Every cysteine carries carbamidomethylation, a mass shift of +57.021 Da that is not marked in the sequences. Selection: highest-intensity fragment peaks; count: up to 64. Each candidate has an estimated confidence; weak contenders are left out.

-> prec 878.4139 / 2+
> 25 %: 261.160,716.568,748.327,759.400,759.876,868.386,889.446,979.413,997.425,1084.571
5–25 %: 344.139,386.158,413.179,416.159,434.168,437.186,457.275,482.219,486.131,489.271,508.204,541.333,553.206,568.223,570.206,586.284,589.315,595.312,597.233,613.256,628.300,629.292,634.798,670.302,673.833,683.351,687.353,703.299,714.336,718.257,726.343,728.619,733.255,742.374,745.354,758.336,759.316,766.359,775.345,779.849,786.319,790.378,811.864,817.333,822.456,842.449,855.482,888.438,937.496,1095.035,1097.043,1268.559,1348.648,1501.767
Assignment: FLIDNGVEPVDFNGYG
Est. probability: 90%
Modifications: none; Theoretical neutral mass: 1754.8152 Da; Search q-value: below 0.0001; Protein match: Aconitate hydratase (acnA, A0A0H3CE29); Protein positions: 694-709; Cleavage: one end was not made by the enzyme; Order not shown by the fragments: F1-L2, I3-D4, N5-V7, P9-V10, D11-G16
Peak identities: 261.160 b2, 434.168 internal DFNG, 489.271 b4, 586.284 b5-NH3, 742.374 b7-NH3, 759.400 b7, 868.386 y8, 888.438 b8, 979.413 y9-H2O, 997.425 y9, 1084.571 b10

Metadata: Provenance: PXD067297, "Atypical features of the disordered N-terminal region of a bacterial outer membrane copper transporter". Species sampled: Caulobacter vibrioides NA1000. The sample: strain: NA1000; medium: PYE. Proteolytic enzyme: trypsin. Mass spectrometer: timsTOF Pro.